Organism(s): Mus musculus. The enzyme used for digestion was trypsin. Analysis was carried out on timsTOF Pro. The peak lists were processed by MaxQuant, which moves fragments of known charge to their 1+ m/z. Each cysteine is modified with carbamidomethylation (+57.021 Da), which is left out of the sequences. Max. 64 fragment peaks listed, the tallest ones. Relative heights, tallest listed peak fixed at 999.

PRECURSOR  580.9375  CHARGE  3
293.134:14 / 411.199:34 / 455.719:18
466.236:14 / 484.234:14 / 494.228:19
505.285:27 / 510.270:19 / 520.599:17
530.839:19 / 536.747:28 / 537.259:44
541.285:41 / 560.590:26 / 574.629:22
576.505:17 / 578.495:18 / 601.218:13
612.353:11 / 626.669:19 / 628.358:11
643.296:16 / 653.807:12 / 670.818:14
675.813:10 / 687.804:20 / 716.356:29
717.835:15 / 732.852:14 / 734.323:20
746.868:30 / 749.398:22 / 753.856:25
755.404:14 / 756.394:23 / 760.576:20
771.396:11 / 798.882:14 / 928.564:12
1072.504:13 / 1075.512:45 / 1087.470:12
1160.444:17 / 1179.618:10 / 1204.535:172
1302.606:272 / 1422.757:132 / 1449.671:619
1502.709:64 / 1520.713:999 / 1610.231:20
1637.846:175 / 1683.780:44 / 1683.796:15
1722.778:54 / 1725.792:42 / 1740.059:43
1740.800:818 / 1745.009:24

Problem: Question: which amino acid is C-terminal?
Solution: Lysine (K).

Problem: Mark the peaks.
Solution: 612.353 [y5] | 749.398 [y6] | 1072.504 [y8] | 536.747 [y8^2] | 1302.606 [y10] | 1449.671 [y11] | 1520.713 [y12] | 1683.780 [y13] | 466.236 [y4-H2O] | 643.296 [y10-NH3^2] | 1502.709 [y12-H2O] | 1740.800 [precursor]

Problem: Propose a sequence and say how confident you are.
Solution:
  GYAFVMYCHKHEAK (0.90)